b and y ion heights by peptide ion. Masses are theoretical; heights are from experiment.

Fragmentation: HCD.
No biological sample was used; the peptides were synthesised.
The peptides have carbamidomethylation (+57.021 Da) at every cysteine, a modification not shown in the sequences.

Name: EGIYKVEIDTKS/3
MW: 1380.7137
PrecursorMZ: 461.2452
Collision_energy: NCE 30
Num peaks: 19
106.050 10 y1
187.071 12 b2
225.613 2 y4 2+
234.145 41 y2
300.155 6 b3
335.193 87 y3
450.219 100 y4
460.258 63 y8 2+
541.790 71 y9 2+
563.304 51 y5
591.314 1 b5
598.332 4 y10 2+
626.843 8 y11 2+
690.382 5 b6
692.346 31 y6
791.415 40 y7
819.425 2 b7
919.509 6 y8
1082.573 2 y9

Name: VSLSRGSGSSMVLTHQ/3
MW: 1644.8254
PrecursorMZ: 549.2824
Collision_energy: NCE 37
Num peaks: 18
147.076 20 y1
187.108 22 b2
284.135 100 y2
385.183 50 y3
498.267 41 y4
525.256 2 b11 2+
597.336 30 y5
673.828 8 y13 2+
687.378 6 b7
728.376 7 y6
730.370 10 y14 2+
744.400 8 b8
773.886 27 y15 2+
815.408 5 y7
831.432 10 b9
918.464 30 b10
1049.504 31 b11
1148.573 11 b12

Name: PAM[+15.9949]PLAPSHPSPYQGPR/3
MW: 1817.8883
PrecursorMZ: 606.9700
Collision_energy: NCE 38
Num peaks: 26
169.097 66 b2
175.119 25 y1
272.172 3 y2
316.133 33 b3
329.193 7 y3
359.188 10 y6 2+
402.704 3 y7 2+
413.185 4 b4
451.230 5 y8 2+
457.252 8 y4
519.759 10 y9 2+
526.269 3 b5
597.307 7 b6
611.802 17 y11 2+
620.315 7 y5
647.320 17 y12 2+
703.862 3 y13 2+
717.368 43 y6
752.389 13 y14 2+
804.400 20 y7
861.425 4 y16 2+
901.453 100 y8
1038.512 8 y9
1125.544 6 y10
1222.596 23 y11
1293.633 6 y12

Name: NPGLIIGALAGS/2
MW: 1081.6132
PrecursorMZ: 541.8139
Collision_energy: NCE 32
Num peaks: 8
106.050 49 y1
163.071 39 y2
212.103 12 b2
382.208 25 b4
495.293 19 b5
665.398 31 b7
736.435 100 b8
849.519 21 b9

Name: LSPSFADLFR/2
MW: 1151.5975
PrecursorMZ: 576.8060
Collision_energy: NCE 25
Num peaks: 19
175.119 1 y1
201.123 5 b2
298.176 1 b3
322.187 1 y2
384.706 1 y6 2+
385.208 1 b4
428.222 1 y7 2+
435.271 1 y3
476.748 100 y8 2+
520.264 6 y9 2+
532.277 1 b5
550.298 2 y4
603.314 1 b6
621.336 4 y5
718.341 1 b7
768.404 5 y6
855.436 5 y7
952.489 10 y8
1039.521 1 y9

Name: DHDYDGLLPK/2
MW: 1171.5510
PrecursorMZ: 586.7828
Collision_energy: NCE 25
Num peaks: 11
147.113 30 y1
244.166 100 y2
253.093 65 b2
357.250 8 y3
368.120 11 b3
527.355 8 y5
529.269 46 y9 2+
646.210 8 b5
805.445 16 y7
920.472 48 y8
929.400 44 b8

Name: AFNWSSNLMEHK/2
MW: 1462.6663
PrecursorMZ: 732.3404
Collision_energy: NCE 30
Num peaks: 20
147.113 9 y1
219.113 33 b2
284.172 27 y2
333.156 39 b3
413.214 13 y3
473.227 4 y8 2+
519.235 5 b4
544.255 15 y4
566.266 7 y9 2+
606.267 2 b5
623.288 17 y10 2+
657.339 7 y5
693.299 2 b6
696.822 7 y11 2+
771.382 10 y6
858.414 36 y7
920.426 2 b8
945.446 100 y8
1131.525 36 y9
1245.568 23 y10

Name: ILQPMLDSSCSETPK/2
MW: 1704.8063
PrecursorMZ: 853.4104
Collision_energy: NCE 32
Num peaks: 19
147.113 4 y1
227.175 26 b2
244.166 17 y2
345.213 8 y3
355.234 17 b3
474.256 1 y4
561.288 5 y5
583.327 2 b5
676.297 27 y12 2+
696.411 1 b6
721.319 5 y6
740.326 1 y13 2+
808.351 7 y7
895.383 21 y8
1010.410 27 y9
1123.494 20 y10
1254.534 10 y11
1351.587 100 y12
1479.645 2 y13

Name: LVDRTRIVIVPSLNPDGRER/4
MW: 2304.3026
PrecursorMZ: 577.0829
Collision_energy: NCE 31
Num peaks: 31
175.119 14 y1
213.160 2 b2
259.146 100 y4 2+
304.162 1 y2
365.186 16 y6 2+
371.222 10 b6 2+
380.863 4 y10 3+
422.207 5 y7 2+
427.764 1 b7 2+
477.298 3 b8 2+
478.749 1 y8 2+
484.288 1 b4
517.284 3 y4
522.265 2 y9 2+
533.840 4 b9 2+
570.791 28 y10 2+
583.374 12 b10 2+
608.015 2 y16 3+
620.326 7 y11 2+
632.311 2 y5
668.057 2 b18 3+
675.417 18 b12 2+
676.868 5 y12 2+
711.071 6 b19 3+
726.402 6 y13 2+
729.364 4 y6
731.959 13 b13 2+
782.944 4 y14 2+
788.980 13 b14 2+
837.507 2 b15 2+
895.020 29 b16 2+

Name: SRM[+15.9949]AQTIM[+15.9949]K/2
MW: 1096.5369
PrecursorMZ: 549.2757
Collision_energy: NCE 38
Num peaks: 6
147.113 100 y1
294.148 87 y2
346.163 16 b6 2+
590.271 30 b5
691.319 82 b6
804.403 43 b7

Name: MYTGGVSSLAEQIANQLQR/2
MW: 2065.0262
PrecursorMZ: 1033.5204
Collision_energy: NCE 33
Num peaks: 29
175.119 19 y1
295.111 19 b2
303.178 21 y2
396.159 10 b3
416.262 19 y3
510.202 11 b5
544.320 20 y4
609.270 12 b6
658.363 42 y5
696.302 4 b7
729.389 85 y13 2+
729.400 85 y6
783.334 3 b8
842.484 43 y7
896.418 4 b9
967.455 2 b10
970.543 50 y8
1096.498 3 b11
1099.585 61 y9
1170.623 100 y10
1224.557 3 b12
1283.707 35 y11
1337.641 1 b13
1370.739 37 y12
1457.771 75 y13
1556.839 6 y14
1613.861 6 y15
1670.882 8 y16
1771.930 4 y17

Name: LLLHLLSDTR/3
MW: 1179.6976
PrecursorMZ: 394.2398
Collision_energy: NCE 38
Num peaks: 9
175.119 37 y1
227.175 7 b2
276.167 100 y2
421.230 15 y7 2+
477.318 6 b4
478.226 11 y4
591.310 27 y5
704.394 43 y6
841.453 9 y7

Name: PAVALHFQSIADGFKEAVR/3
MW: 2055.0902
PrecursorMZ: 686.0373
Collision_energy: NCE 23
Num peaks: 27
169.097 26 b2
175.119 5 y1
268.166 21 b3
339.203 23 b4
345.224 5 y3
403.730 42 y7 2+
452.287 19 b5
474.267 13 y4
476.256 13 b9 2+
496.762 11 y9 2+
532.798 4 b10 2+
568.317 3 b11 2+
589.346 21 b6
596.820 3 y11 2+
602.362 6 y5
625.830 5 b12 2+
654.341 5 b13 2+
660.849 12 y12 2+
727.875 7 b14 2+
734.383 51 y13 2+
736.414 10 b7
802.913 100 y14 2+
859.455 46 y15 2+
894.973 61 y16 2+
941.497 5 b18 2+
944.507 33 y17 2+
992.516 15 y9

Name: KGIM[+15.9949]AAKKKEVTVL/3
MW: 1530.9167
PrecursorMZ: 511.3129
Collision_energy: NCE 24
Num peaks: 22
132.102 59 y1
186.124 1 b2
231.170 26 y2
332.218 2 y3
358.710 1 b7 2+
408.763 4 y7 2+
422.757 3 b8 2+
431.286 1 y4
472.811 1 y8 2+
486.805 2 b9 2+
517.280 3 b5
551.326 3 b10 2+
588.317 5 b6
600.860 19 b11 2+
617.365 1 y11 2+
651.384 41 b12 2+
673.907 2 y12 2+
688.424 2 y6
700.918 100 b13 2+
702.418 44 y13 2+
716.412 3 b7
816.519 3 y7